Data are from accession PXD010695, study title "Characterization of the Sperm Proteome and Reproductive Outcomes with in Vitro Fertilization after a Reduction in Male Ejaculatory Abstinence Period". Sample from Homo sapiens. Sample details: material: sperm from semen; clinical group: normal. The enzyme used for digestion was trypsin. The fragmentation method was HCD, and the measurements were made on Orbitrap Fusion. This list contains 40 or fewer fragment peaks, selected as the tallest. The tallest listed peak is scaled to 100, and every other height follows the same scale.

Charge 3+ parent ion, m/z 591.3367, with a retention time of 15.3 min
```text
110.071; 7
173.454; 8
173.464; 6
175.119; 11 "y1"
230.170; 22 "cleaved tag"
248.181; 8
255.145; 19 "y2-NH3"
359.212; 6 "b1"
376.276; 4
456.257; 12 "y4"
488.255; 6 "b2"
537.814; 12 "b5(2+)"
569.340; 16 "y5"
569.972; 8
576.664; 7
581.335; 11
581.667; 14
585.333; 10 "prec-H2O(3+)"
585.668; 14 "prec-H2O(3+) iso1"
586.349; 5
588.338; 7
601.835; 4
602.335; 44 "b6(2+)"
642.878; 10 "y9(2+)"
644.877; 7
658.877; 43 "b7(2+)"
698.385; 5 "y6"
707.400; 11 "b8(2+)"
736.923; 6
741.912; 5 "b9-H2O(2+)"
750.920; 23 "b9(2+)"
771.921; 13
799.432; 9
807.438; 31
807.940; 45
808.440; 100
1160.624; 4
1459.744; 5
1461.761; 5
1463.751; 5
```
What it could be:
#1 [TMT6plex]-EETQK[TMT6plex]ELPSPR | 99%
Elemental formula: C71[13C]8H132N18[15N]2O25; Share of listed intensity explained: 46%; Backbone bonds with an ion: 8 of 10; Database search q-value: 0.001; Observed mass: 1770.988 Da; Peptide ends: one end was not made by the enzyme; Order taken from the database: T3-K5